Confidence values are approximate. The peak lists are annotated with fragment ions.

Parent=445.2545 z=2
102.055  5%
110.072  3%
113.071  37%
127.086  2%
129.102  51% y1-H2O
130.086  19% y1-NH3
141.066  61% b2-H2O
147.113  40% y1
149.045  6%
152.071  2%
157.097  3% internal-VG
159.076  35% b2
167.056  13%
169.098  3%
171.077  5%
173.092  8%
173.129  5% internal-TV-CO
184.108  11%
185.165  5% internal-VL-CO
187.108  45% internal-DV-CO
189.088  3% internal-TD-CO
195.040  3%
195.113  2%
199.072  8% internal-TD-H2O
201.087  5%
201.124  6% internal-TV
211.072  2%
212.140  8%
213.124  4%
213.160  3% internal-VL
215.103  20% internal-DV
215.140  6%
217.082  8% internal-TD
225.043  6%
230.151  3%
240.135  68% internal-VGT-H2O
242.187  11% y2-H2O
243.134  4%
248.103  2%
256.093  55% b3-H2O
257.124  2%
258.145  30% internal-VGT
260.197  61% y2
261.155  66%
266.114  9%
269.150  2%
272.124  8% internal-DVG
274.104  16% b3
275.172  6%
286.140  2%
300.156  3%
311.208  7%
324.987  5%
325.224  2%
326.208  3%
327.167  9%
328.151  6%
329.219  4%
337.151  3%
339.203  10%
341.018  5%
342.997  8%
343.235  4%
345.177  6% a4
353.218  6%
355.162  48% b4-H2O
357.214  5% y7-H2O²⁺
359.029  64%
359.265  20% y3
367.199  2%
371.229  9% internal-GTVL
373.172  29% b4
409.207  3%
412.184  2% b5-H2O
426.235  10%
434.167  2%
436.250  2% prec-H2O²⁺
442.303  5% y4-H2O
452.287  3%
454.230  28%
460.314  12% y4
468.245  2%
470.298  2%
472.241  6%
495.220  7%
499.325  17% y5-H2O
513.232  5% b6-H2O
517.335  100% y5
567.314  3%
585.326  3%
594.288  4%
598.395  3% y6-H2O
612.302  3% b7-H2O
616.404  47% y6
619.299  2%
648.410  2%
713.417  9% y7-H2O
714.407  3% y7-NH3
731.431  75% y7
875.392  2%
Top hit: GTDVGTVLK
Confidence: firm, 99%
Modifications: none | Bonds covered: 7 of 8 | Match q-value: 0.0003 | Neutral mass: 888.494 Da

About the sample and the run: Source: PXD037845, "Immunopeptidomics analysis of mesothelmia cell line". The specimen is from Homo sapiens. HLA class I immunopeptidome of a patient-derived epithelioid mesothelioma cell line, explored to find candidate tumor antigens (cancer testis antigens, endogenous retrovirus-derived and modified peptides) for vaccines. HLA-I peptides were immunoprecipitated from one cell line and fractionated into 10 pooled RP-HPLC fractions, each analysed by LC-MS/MS. Data were acquired on peptides that had not been treated with a protease. Instrument used: Orbitrap Fusion.